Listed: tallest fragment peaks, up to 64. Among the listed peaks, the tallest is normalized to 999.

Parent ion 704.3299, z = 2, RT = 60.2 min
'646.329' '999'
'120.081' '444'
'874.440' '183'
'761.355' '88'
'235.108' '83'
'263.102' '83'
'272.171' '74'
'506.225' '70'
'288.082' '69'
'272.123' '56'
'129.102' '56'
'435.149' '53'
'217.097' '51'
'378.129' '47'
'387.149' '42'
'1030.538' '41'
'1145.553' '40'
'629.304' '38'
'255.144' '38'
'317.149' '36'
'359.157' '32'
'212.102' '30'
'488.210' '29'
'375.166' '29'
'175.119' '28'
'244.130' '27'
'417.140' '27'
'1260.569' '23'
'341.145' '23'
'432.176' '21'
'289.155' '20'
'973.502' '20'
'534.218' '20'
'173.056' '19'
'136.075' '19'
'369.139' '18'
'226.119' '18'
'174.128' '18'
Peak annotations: 175.119 [y1 +R], 272.171 [y2 +P], 646.329 [y5 +PNY], 761.355 [y6 +D], 874.440 [y7 +L], 973.502 [y8 +V], 1030.538 [y9 +G], 1145.553 [y10 +D], 1260.569 [y11 +D], 263.102 [b2 +FD], 378.129 [b3 +D], 435.149 [b4 +G], 534.218 [b5 +V], 255.144 [y2-NH3], 417.140 [b4-H2O], 235.108 [a2], 506.225 [a5], 173.056 [internal DG], 212.102 [internal PN], 272.123 [internal DGV], 288.082 [internal DDG], 375.166 [internal PNY], 387.149 [internal DDGV], 120.081 [immonium F], 136.075 [immonium Y]
Assignment: FDDGVLDPNYPR
ID confidence: 99%
Mods: none
Chemical formula: C63H90N16O21
Calculated monoisotopic mass: 1406.6466 Da
Mass error: -1.0 ppm
Cleavages seen: 9 of 11
Order not fixed by the main ion series: P8-Y10

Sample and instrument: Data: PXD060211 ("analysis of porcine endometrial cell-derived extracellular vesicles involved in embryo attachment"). Material from Sus scrofa domesticus was analysed. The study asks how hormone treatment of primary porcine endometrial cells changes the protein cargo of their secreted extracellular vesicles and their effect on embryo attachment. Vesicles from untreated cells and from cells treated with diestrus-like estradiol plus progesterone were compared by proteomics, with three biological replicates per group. Recorded for this sample: strain: primary endometrial cells; material: extracellular vesicles from cell culture medium; medium: DMEM without fetal bovine serum. Proteolysis was carried out with trypsin. The mass spectrometer was Q Exactive.